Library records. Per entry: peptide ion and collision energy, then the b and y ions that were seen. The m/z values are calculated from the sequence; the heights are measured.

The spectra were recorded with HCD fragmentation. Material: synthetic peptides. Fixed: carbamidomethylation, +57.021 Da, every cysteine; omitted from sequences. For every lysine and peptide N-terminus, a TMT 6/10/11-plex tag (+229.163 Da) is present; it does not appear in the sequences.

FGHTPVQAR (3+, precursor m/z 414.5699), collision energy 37
175.119 [3000] <y1>
246.156 [800] <y2>
285.672 [1400] <y5²⁺>
286.163 [2199] <b3²⁺>
336.687 [900] <b4²⁺>
374.215 [2900] <y3>
377.239 [2099] <b1>
434.260 [9999] <b2>
434.748 [200] <b6²⁺>
473.283 [3300] <y4>
534.295 [100] <b8²⁺>
570.336 [7699] <y5>
571.319 [3701] <b3>
671.383 [500] <y6>
672.367 [300] <b4>

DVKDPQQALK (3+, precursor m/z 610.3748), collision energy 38
345.197 [600] <b1>
376.276 [1100] <y1>
401.265 [200] <b3²⁺>
444.266 [200] <b2>
457.287 [100] <y6²⁺>
458.779 [9999] <b4²⁺>
489.360 [700] <y2>
507.305 [100] <b5²⁺>
560.397 [900] <y3>
571.335 [700] <b6²⁺>
635.364 [600] <b7²⁺>
670.882 [500] <b8²⁺>
688.456 [800] <y4>
693.429 [100] <y8²⁺>
727.424 [200] <b9²⁺>
742.964 [400] <y9²⁺>
816.514 [100] <y5>
913.567 [2800] <y6>
916.550 [500] <b4>
1028.594 [100] <y7>

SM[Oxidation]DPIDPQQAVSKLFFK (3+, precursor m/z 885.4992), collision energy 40
317.202 [4211] <b1>
376.276 [6054] <y1>
464.238 [789] <b2>
523.344 [5000] <y2>
570.881 [789] <y5²⁺>
579.265 [5527] <b3>
614.397 [1842] <y6²⁺>
663.931 [1053] <y7²⁺>
670.413 [6054] <y3>
676.317 [526] <b4>
699.450 [1053] <y8²⁺>
763.479 [1316] <y9²⁺>
783.497 [4211] <y4>
789.401 [1316] <b5>
827.508 [526] <y10²⁺>
876.035 [9999] <y11²⁺>
904.428 [5263] <b6>
933.548 [1053] <y12²⁺>
1038.617 [1842] <y14²⁺>
1129.540 [526] <b8>
1140.755 [1053] <y5>
1227.786 [3684] <y6>
1326.855 [1316] <y7>
1397.892 [1316] <y8>
1525.951 [526] <y9>
1751.062 [526] <y11>